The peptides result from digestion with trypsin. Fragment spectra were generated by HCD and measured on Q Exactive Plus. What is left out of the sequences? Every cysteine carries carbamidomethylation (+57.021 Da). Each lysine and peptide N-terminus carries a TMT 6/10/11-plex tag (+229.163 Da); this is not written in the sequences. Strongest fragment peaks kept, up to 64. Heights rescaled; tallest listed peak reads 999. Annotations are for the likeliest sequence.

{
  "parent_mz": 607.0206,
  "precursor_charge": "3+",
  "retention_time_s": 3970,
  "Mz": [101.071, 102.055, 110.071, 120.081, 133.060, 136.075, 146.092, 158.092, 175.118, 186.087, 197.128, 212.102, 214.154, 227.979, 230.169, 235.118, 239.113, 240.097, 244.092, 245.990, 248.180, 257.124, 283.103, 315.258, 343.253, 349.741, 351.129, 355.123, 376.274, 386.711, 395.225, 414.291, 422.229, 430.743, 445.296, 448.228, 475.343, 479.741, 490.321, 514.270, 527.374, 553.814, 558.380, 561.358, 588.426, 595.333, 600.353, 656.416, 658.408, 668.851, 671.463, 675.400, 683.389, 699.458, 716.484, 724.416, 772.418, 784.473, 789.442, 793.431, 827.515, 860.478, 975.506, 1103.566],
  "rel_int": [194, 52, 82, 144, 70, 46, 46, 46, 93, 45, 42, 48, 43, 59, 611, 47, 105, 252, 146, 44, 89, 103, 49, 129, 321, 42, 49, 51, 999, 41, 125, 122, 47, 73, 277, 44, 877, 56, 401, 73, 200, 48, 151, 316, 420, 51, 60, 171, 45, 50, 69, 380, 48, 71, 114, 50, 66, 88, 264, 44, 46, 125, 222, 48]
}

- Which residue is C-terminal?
  K, lysine.

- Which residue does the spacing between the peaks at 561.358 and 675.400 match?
  The gap amounts to 114.042; the matching residue is asparagine (N) at residue mass 114.043.

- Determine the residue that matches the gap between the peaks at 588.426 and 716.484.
  A gap of 128.058 fits glutamine (Q), residue mass 128.059.

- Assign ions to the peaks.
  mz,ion
376.27,y1 +K
475.34,y2 +V
588.43,y3 +L
716.48,y4 +Q
343.25,b1 +I
490.32,b2 +F
561.36,b3 +A
675.40,b4 +N
789.44,b5 +N
860.48,b6 +A
975.51,b7 +D
1103.57,b8 +Q
699.46,y4-NH3
827.52,y5-NH3
772.42,b5-NH3
315.26,a1
158.09,int(AN-CO)
186.09,int(AN)
244.09,int(DQ)
257.12,int(QQ)
101.07,imm Q
120.08,imm F
230.17,whole tag

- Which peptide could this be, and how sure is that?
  {"IFANNADQQLVK": "99%"}